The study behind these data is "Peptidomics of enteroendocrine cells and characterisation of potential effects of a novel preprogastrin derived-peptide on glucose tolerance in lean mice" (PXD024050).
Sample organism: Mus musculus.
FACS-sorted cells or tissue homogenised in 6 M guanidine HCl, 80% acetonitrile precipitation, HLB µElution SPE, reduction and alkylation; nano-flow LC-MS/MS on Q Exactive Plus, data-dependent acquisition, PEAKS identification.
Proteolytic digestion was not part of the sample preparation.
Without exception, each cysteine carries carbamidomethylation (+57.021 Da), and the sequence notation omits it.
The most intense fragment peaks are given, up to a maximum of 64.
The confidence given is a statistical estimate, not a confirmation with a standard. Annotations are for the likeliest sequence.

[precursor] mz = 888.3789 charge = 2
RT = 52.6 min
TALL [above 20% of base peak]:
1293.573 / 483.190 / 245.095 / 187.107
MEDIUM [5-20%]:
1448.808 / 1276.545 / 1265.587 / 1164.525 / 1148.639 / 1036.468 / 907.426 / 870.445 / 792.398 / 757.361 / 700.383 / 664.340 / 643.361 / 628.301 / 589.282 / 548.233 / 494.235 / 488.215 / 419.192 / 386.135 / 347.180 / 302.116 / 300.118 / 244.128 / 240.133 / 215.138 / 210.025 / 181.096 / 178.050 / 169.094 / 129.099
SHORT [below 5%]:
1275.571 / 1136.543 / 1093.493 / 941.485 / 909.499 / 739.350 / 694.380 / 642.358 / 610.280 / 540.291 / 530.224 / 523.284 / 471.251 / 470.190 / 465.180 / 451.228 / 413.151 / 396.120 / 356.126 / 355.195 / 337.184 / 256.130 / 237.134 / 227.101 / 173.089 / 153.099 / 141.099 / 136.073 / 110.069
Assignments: 110.069 = immonium H, 227.101 = EP internal, 237.134 = b2, 245.095 = PM(ox) internal, 302.116 = PM(ox)G internal, 347.180 = b3-H2O, 386.135 = y3, 419.192 = y4-CH4SO, 465.180 = y4-H2O, 483.190 = y4, 494.235 = b4, 548.233 = y5-CH4SO, 664.340 = b6, 792.398 = b7, 907.426 = b8, 1036.468 = b9, 1093.493 = b10, 1164.525 = b11, 1276.545 = b12-NH3, 1293.573 = b12
Top candidate: HVQEGLQDEGAEPM(ox)GY (almost certain, 99%)
Formula: C74H110N20O29S
Calculated mass: 1774.7468 Da
Backbone bonds with an ion: 10 of 15
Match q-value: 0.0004
Neutral mass: 1774.743 Da